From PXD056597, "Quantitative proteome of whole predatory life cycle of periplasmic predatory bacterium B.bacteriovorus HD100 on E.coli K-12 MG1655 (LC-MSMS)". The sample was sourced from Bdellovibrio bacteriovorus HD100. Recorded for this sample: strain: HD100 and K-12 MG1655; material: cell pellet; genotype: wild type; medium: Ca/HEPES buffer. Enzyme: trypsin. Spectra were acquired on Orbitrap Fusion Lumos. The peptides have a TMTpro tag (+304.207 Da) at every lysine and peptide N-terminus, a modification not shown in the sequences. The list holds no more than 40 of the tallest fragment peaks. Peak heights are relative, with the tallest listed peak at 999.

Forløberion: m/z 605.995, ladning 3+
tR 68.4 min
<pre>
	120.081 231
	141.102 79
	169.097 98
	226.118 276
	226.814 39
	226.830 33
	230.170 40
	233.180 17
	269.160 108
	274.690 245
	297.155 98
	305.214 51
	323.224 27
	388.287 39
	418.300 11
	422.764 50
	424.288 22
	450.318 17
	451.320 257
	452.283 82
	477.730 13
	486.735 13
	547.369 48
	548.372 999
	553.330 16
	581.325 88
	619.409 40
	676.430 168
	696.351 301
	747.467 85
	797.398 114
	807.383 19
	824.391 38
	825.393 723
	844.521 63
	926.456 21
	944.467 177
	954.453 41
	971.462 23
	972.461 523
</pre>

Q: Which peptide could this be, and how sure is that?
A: {"FEDEFPAGAPK": 0.99}

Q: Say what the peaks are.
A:
| m/z | ion |
|---|---|
| 120.08 | immonium F |
| 141.10 | internal-PA-CO |
| 169.10 | internal-PA |
| 226.12 | internal-PAG |
| 274.69 | y_2++ |
| 297.16 | internal-PAGA |
| 305.21 | whole tag |
| 422.76 | y_6++ |
| 424.29 | a_1 |
| 451.32 | y_1 |
| 452.28 | b_1 |
| 548.37 | y_2 |
| 553.33 | a_2 |
| 581.33 | b_2 |
| 619.41 | y_3 |
| 676.43 | y_4 |
| 696.35 | b_3 |
| 747.47 | y_5 |
| 797.40 | a_4 |
| 807.38 | b_4-H2O |
| 825.39 | b_4 |
| 844.52 | y_6 |
| 944.47 | a_5 |
| 954.45 | b_5-H2O |
| 972.46 | b_5 |

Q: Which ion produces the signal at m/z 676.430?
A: The signal at m/z 676.430 corresponds to y_4, namely the last 4 residues (GAPK), charge 1+.

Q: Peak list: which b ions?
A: b1, b2, b3, b4 and b5.